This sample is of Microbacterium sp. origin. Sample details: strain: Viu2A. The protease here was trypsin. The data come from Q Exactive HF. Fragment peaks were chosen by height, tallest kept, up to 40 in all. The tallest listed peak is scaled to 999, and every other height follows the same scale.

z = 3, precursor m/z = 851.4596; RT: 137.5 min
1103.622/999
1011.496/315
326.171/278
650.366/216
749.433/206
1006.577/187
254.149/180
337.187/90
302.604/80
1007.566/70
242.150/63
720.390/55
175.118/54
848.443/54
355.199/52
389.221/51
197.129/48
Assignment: AGLFLAM[Oxidation]QYPVEIPGVTVTNFLR (prob. 90%)
Mods: oxidation on M7
Elemental formula: C119H186N28O32S
Calculated mass: 2551.3509 Da
Precursor error: +2.4 ppm
Explained intensity: 90%
Precursor neutral mass: 2551.357 Da
Assigned peaks: y1 (175.118) | PV internal (197.129) | b3 (242.150) | PGV internal (254.149) | PVE internal (326.171) | PGVT internal (355.199) | b4 (389.221) | y5 (650.366) | y6 (749.433) | b8 (848.443) | y9 (1006.577) | b9 (1011.496) | y10 (1103.622)